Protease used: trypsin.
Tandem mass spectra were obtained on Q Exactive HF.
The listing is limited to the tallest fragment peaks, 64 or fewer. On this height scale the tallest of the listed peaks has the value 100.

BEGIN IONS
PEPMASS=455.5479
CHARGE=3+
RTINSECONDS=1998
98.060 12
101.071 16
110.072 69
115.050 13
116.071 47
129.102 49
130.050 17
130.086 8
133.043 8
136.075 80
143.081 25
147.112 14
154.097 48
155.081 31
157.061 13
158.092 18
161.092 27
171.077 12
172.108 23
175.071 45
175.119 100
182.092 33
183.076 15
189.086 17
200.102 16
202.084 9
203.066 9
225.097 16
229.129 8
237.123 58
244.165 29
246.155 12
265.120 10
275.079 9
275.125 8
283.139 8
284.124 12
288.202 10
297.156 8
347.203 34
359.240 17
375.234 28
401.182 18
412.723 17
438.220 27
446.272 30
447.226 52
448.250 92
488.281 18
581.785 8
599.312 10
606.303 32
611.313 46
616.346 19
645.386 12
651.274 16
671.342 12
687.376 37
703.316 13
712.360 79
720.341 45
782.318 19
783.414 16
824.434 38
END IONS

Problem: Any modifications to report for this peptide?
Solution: Nope.

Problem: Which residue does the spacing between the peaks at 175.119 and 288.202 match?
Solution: Gap 113.083: leucine or isoleucine (L/I), residue mass 113.084.

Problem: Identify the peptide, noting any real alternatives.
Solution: DSNSHHAQEALR
Confidence: confident

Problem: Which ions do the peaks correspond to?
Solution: y1 (175.119), Imm-H (110.072), a2 (175.071), y7 (824.434), y6 (687.376), y5 (616.346), y4 (488.281), y1-NH3 (158.092), y7++ (412.723), y3 (359.240), Imm-Q (101.071), y5-NH3 (599.312), y2 (288.202), b2 (203.066), y10++ (581.785)
Probable co-eluting peptide: QATYTTAR (2+, m/z 456.23): b2 (200.102), y2 (246.155), y3 (347.203), y4 (448.250), y5 (611.313), y6 (712.360)